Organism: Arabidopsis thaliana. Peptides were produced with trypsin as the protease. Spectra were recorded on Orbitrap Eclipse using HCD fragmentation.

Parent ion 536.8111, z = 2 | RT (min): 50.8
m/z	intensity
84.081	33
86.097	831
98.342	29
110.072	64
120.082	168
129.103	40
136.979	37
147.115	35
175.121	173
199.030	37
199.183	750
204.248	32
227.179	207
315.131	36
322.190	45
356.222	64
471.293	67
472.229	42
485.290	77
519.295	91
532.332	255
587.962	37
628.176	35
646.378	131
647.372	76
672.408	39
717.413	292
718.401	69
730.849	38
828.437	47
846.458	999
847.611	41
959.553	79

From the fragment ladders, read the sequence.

The precursor, m/z 536.8111 with charge state 2+, has neutral mass 1071.608 Da.

Start at 19.018 (water plus a proton) and follow the y series from the C-terminus:
y1 175.121: +156.103 = R
y2 322.190: +147.069 = F
y4 532.332: +210.142 = tentatively L/I + P, order unknown
y5 646.378: +114.046 = N
y6 717.413: +71.035 = A
y7 846.458: +129.045 = E
y8 959.553: +113.095 = L/I
Mass difference, last y ion to MH+: 113.06 = L/I

Beginning at a proton (1.007), read the b ions from the N-terminus:
b2 227.179: +226.172 = possibly L/I + L/I
b3 356.222: +129.043 = E

Reading, N- to C-terminus: LLEAN[gap 210.142]FR (unresolved stretches are given as masses). L is written for L/I.

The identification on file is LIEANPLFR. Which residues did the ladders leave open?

210.142 = PL (calculated 210.137)
The peptide's calculated mass is 1071.608 Da.

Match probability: 99%
Explained peaks: 846.458 is y7, 86.097 is Imm-L/I, 199.183 is a2, 717.413 is y6, 532.332 is y4, 227.179 is b2, 175.121 is y1, 120.082 is Imm-F, 646.378 is y5, 959.553 is y8, 356.222 is b3, 828.437 is y7-H2O, 322.190 is y2, 315.131 is int. EAN